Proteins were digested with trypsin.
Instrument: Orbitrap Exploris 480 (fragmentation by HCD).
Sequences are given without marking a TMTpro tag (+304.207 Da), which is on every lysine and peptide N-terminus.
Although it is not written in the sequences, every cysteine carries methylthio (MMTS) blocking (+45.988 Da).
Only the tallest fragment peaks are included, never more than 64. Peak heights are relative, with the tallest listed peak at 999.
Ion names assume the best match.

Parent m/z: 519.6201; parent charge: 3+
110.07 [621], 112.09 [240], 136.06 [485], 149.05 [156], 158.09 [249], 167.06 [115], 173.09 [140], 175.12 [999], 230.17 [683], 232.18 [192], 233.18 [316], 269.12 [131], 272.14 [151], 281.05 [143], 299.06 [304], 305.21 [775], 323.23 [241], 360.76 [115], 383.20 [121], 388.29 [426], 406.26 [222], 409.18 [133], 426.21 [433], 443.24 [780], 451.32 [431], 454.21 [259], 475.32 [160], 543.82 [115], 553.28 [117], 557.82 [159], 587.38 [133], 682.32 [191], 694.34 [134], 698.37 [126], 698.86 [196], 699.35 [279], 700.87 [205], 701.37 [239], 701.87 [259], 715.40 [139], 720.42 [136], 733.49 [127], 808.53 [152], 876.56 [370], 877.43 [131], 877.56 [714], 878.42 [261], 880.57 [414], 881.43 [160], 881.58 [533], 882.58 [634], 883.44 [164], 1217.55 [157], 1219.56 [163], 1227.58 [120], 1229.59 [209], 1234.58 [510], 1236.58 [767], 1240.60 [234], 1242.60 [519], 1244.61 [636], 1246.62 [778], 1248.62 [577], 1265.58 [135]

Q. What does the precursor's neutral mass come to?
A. Applying (m/z − 1.00728) × 3 yields 1555.838 Da.

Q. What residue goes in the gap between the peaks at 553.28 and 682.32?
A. A gap of 129.04 fits glutamate (E), residue mass 129.04.

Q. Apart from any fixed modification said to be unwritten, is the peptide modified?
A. None.

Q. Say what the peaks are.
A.
y1	175.12
y4	443.24
intact tag	305.21
b1	454.21
y1-NH3	158.09
immonium R-NH3	112.09
b3	682.32
b4^2	557.82
y2-NH3	272.14
b2	553.28
y7-NH3^2	543.82

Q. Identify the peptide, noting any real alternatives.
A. CVEKPGNR
Probability correct: 0.99
Lower-ranked matches: none found

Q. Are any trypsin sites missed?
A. No missed cleavages.